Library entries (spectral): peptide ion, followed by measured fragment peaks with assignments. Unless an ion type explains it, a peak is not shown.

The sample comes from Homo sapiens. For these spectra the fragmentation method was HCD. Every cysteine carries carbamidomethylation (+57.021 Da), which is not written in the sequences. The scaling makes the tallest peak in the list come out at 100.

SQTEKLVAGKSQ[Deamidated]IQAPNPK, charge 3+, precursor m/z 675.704
MZ 101.072 INT 7 [imm. Q]; MZ 102.056 INT 5 [imm. E]; MZ 129.102 INT 100 [y1-H2O]; MZ 141.102 INT 6 [int(AP-CO)]; MZ 147.113 INT 8 [y1]; MZ 169.098 INT 6 [int(AP)]; MZ 186.124 INT 20 [int(GK)]; MZ 199.071 INT 8 [b2-NH3]; MZ 200.104 INT 6 [int(QA)]; MZ 212.103 INT 9 [int(PN)];
MZ 216.098 INT 73 [b2]; MZ 216.134 INT 6 [int(KS)]; MZ 226.154 INT 12 [y2-H2O]; MZ 244.165 INT 77 [y2]; MZ 317.145 INT 9 [b3]; MZ 438.233 INT 11 [y4-NH3]; MZ 455.261 INT 47 [y4]; MZ 526.296 INT 27 [y5]; MZ 637.332 INT 9 [y6-NH3]; MZ 654.355 INT 22 [y6];
MZ 669.365 INT 10 [b6-H2O]; MZ 670.031 INT 11 [p-NH3+++]; MZ 687.369 INT 9 [b6]; MZ 767.436 INT 28 [y7]; MZ 768.426 INT 20 [b7-H2O]; MZ 786.427 INT 19 [b7]; MZ 857.470 INT 10 [b8]; MZ 891.469 INT 11 [b17++]; MZ 896.486 INT 18 [y8]; MZ 905.499 INT 32 [y17++];
MZ 983.514 INT 35 [y9]; MZ 1168.639 INT 7 [y11]
Reliability: 0.99

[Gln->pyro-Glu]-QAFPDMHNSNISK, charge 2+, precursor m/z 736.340
MZ 110.072 INT 24 [imm. H]; MZ 120.082 INT 98 [imm. F]; MZ 129.103 INT 73 [y1-H2O]; MZ 130.087 INT 23 [y1-NH3]; MZ 147.114 INT 35 [y1]; MZ 185.093 INT 9 [int(PD-CO)]; MZ 202.084 INT 10 [int(NS)]; MZ 213.088 INT 100 [int(PD)]; MZ 216.135 INT 37 [y2-H2O]; MZ 234.146 INT 90 [y2];
MZ 252.111 INT 8 [int(HN)]; MZ 269.109 INT 13 [int(MH)]; MZ 360.156 INT 26 [int(FPD)]; MZ 400.212 INT 10 [y7++]; MZ 465.730 INT 34 [y8++]; MZ 481.190 INT 10 [int(PDMH)]; MZ 514.728 INT 8 [y9-NH3++]; MZ 542.227 INT 31 [b5]; MZ 548.308 INT 38 [y5]; MZ 562.767 INT 9 [y10-H2O++];
MZ 563.261 INT 9 [y10-NH3++]; MZ 571.770 INT 77 [y10++]; MZ 645.326 INT 10 [y6-NH3]; MZ 662.356 INT 58 [y6]; MZ 799.410 INT 58 [y7]; MZ 810.327 INT 10 [b7]; MZ 913.421 INT 9 [y8-NH3]; MZ 924.363 INT 10 [b8]; MZ 930.451 INT 32 [y8]; MZ 1045.481 INT 24 [y9];
MZ 1125.448 INT 50 [b10]; MZ 1142.528 INT 29 [y10]; MZ 1238.523 INT 13 [b11]
Reliability: 0.99

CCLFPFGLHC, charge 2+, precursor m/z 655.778
MZ 110.072 INT 64 [imm. H]; MZ 120.081 INT 69 [imm. F]; MZ 133.043 INT 43 [a1]; MZ 161.038 INT 8 [y1-H2O]; MZ 179.048 INT 12 [y1]; MZ 293.073 INT 13 [a2]; MZ 298.098 INT 25 [y2-H2O]; MZ 302.149 INT 12 [int(PFG)]; MZ 316.106 INT 100 [y2]; MZ 321.068 INT 95 [b2];
MZ 434.152 INT 76 [b3]; MZ 486.213 INT 10 [y4]; MZ 552.292 INT 14 [int(PFGLH)]; MZ 633.285 INT 9 [y5]; MZ 730.330 INT 67 [y6]; MZ 877.407 INT 9 [y7]
Reliability: 0.99

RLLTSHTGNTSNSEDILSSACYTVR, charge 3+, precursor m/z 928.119
MZ 202.081 INT 5 [int(SN)]; MZ 375.236 INT 6 [y3]; MZ 383.276 INT 7 [b3]; MZ 405.235 INT 8 [b7++]; MZ 484.326 INT 8 [b4]; MZ 490.764 INT 16 [b9++]; MZ 532.288 INT 15 [b10-H2O++]; MZ 532.784 INT 16 [b10-NH3++]; MZ 538.300 INT 6 [y4]; MZ 541.294 INT 9 [b10++];
MZ 541.792 INT 9 [b10++ iso1]; MZ 571.359 INT 14 [b5]; MZ 575.803 INT 8 [b11-H2O++]; MZ 584.808 INT 5 [b11++]; MZ 632.825 INT 8 [b12-H2O++]; MZ 633.321 INT 12 [b12-NH3++]; MZ 641.830 INT 12 [b12++]; MZ 642.327 INT 14 [b12++ iso1]; MZ 676.341 INT 8 [b13-H2O++]; MZ 676.836 INT 10 [b13-NH3++];
MZ 680.424 INT 8 [a6]; MZ 685.345 INT 9 [b13++]; MZ 698.330 INT 17 [y5]; MZ 708.415 INT 28 [b6]; MZ 741.358 INT 7 [b14-NH3++]; MZ 741.856 INT 8 [y13-H2O++]; MZ 749.868 INT 8 [b14++]; MZ 769.366 INT 12 [y6]; MZ 798.373 INT 17 [b15-H2O++]; MZ 798.869 INT 39 [b15-NH3++];
MZ 799.366 INT 48 [y14-NH3++]; MZ 807.378 INT 62 [b15++]; MZ 807.879 INT 100 [y14++]; MZ 855.421 INT 6 [b16-NH3++]; MZ 856.396 INT 41 [y7]; MZ 863.922 INT 11 [b16++]; MZ 943.429 INT 88 [y8]; MZ 980.521 INT 12 [b9]; MZ 1038.491 INT 6 [y9-H2O]; MZ 1056.514 INT 68 [y9];
MZ 1169.599 INT 23 [y10]; MZ 1284.622 INT 20 [y11]; MZ 1285.621 INT 24 [y11 iso1]; MZ 1413.673 INT 9 [y12]; MZ 1414.672 INT 9 [y12 iso1]; MZ 1500.708 INT 10 [y13]; MZ 1501.707 INT 15 [y13 iso1]; MZ 1613.740 INT 6 [b15]; MZ 1614.745 INT 13 [y14]
Reliability: 0.99

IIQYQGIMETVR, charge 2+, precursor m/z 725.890
MZ 136.075 INT 7 [imm. Y]; MZ 175.119 INT 12 [y1]; MZ 199.180 INT 65 [a2]; MZ 227.175 INT 32 [b2]; MZ 242.149 INT 15 [int(IQ)]; MZ 264.135 INT 16 [int(QY-CO)]; MZ 292.128 INT 11 [int(QY)]; MZ 355.234 INT 53 [b3]; MZ 375.236 INT 16 [y3]; MZ 405.212 INT 3 [int(IQY)];
MZ 420.187 INT 10 [int(QYQ)]; MZ 504.276 INT 14 [y4]; MZ 518.298 INT 3 [b4]; MZ 603.801 INT 43 [y10-H2O++]; MZ 617.308 INT 2 [y5-H2O]; MZ 635.318 INT 49 [y5]; MZ 748.400 INT 12 [y6]; MZ 805.422 INT 100 [y7]; MZ 916.450 INT 11 [y8-NH3]; MZ 933.483 INT 66 [y8];
MZ 1096.546 INT 83 [y9]; MZ 1206.594 INT 2 [y10-H2O]; MZ 1207.575 INT 19 [y10-NH3]; MZ 1224.601 INT 53 [y10]
Reliability: 0.99